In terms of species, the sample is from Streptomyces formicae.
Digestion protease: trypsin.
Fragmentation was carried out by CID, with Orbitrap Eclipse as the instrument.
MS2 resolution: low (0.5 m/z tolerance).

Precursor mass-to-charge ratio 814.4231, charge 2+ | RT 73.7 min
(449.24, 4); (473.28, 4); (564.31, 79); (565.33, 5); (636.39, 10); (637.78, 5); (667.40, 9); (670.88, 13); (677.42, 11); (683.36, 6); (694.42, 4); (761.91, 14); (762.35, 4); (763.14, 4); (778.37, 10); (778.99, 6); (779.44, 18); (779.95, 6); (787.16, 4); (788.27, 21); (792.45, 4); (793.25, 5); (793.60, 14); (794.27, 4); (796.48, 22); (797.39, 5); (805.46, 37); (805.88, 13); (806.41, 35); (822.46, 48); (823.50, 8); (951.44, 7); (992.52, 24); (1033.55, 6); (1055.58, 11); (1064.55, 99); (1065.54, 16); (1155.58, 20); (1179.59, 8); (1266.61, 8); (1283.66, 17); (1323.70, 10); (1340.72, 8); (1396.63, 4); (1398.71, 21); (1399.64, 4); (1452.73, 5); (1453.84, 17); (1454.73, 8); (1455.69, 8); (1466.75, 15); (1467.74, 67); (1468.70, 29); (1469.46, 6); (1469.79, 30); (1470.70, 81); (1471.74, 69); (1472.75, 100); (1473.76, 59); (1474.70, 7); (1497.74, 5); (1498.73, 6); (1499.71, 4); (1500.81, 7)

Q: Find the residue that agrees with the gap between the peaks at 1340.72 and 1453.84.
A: Gap of 113.12 observed, consistent with residue mass 113.08 for leucine or isoleucine (L/I).

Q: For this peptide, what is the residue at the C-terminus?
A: The residue is arginine (R).

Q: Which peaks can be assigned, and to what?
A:
* 473.28 = y(4)+
* 636.39 = y(5)+
* 822.46 = y(6)+
* 951.44 = y(7)+
* 1064.55 = y(8)+
* 1179.59 = y(9)+
* 1266.61 = y(10)+
* 449.24 = b(2)+
* 564.31 = b(3)+
* 677.42 = b(4)+
* 992.52 = b(6)+
* 1155.58 = b(7)+
* 1283.66 = b(8)+
* 1340.72 = b(9)+
* 1453.84 = b(10)+
* 1323.70 = b(9)-NH3+
* 805.46 = precursor-H2O++
* 565.33 = b(3)+ 13C
* 823.50 = y(6)+ 13C
* 1065.54 = y(8)+ 13C
* 1454.73 = b(10)+ 13C

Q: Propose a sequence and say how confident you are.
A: [TMTpro]-GSDLEWYQGIR
P(correct): 99%

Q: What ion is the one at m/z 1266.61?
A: m/z 1266.61 represents y(10)+, namely the last 10 residues (SDLEWYQGIR), charge 1+.